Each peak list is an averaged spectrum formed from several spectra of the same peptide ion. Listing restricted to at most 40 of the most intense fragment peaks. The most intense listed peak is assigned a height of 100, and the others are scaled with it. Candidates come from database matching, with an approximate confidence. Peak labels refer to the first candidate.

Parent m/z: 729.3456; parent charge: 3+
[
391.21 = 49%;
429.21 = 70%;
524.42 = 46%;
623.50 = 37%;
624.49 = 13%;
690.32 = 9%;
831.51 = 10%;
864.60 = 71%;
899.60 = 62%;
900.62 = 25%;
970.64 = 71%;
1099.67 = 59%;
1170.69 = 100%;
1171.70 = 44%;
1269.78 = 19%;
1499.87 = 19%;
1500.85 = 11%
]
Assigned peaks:
524.42,y(4)
623.50,y(5)
899.60,y(7)
970.64,y(8)
1099.67,y(9)
1170.69,y(10)
391.21,y(10)^3
1269.78,y(11)
1499.87,y(13)
624.49,y(5) M+1
900.62,y(7) M+1
1171.70,y(10) M+1
1500.85,y(13) M+1
Putative peptide: SYLYC[Carbamidomethyl]DDVAEAFEVVLHR [90%]
Mods: carbamidomethylation on C5 | Calculated mass: 2185.0150 Da | Cleavages seen: 8 of 17

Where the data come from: Taxonomy: Zea mays. Fragment ions were generated by HCD. Expect fragment mass errors of up to 0.5 m/z.